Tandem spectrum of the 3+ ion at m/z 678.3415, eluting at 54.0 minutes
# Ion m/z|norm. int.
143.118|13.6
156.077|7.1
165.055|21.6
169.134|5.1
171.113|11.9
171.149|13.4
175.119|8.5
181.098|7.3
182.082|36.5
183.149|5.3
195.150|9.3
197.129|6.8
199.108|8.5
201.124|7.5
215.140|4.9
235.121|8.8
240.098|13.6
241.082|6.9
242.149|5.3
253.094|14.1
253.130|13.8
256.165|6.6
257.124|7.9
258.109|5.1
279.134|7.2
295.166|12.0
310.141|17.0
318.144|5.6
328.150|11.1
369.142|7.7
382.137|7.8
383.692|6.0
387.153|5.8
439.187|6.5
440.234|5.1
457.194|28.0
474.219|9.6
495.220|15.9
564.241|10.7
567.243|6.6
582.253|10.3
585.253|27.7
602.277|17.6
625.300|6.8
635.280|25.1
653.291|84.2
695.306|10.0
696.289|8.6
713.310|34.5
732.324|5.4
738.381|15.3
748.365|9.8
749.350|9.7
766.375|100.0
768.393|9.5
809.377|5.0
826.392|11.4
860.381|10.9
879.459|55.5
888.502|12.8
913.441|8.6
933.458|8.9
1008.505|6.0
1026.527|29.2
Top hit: HDELSAILFPTEEQQIY
Est. probability: 99%
Alternative assignments: nothing close
Modifications: none
Molecular formula: C92H137N21O31
Precursor mass error: +11.7 ppm
From protein: Vitellogenin B (A0A4Y5R7W2)
Observed mass: 2032.003 Da
Peptide ends: one end was not made by the enzyme
Identified fragments: 171.113: int. PT-CO, 181.098: int. PT-H2O, 182.082: y1, 199.108: int. PT, 201.124: int. LS, 240.098: int. EQ-H2O, 242.149: int. QI, 253.094: b2, 257.124: int. QQ, 258.109: int. EQ, 295.166: y2, 310.141: int. PTE-H2O, 318.144: b6-H2O 2+, 328.150: int. PTE, 369.142: int. EEQ-H2O, 382.137: b3, 383.692: b7 2+, 387.153: int. EEQ, 440.234: b8 2+, 457.194: int. PTEE, 495.220: b4, 564.241: b5-H2O, 582.253: b5, 585.253: int. PTEEQ, 625.300: a6, 635.280: b6-H2O, 653.291: b6, 713.310: int. PTEEQQ, 738.381: a7, 748.365: b7-H2O, 766.375: b7, 809.377: y6, 879.459: b8, 1026.527: b9

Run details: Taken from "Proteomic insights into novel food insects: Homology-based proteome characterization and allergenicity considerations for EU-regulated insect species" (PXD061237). The sample: material: dried whole insect powder. Enzyme: trypsin. Note that the instrument was Q Exactive HF.